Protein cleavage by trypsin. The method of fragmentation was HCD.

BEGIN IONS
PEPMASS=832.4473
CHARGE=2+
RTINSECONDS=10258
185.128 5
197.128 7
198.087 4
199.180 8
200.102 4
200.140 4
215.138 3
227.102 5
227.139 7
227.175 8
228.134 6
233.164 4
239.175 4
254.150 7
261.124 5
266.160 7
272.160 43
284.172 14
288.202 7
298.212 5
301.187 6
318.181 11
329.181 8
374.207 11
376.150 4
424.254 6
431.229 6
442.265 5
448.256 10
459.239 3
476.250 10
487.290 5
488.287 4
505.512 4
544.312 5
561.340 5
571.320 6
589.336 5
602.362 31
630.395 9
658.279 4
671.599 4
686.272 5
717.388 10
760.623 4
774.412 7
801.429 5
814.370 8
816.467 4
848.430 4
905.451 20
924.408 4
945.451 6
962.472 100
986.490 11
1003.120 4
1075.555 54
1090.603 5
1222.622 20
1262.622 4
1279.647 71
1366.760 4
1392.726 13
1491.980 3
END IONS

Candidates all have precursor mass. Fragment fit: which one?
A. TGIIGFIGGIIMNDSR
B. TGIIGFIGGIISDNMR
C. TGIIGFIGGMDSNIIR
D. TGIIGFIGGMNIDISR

Choice C (TGIIGFIGGMDSNIIR).

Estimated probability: 0.99
Assigned peaks:
ion	m/z
internal II-CO	199.18
internal NI-CO	200.14
internal II	227.18
internal NI	228.13
b3-H2O	254.15
b3	272.16
y2	288.20
internal IGF	318.18
b5-H2O	424.25
b5	442.27
a6	561.34
b6-H2O	571.32
b6	589.34
y5	602.36
y6	717.39
b9	816.47
y7	848.43
y8	905.45
y9-NH3	945.45
y9	962.47
y10	1075.56
y11	1222.62
y12-NH3	1262.62
y12	1279.65
y13	1392.73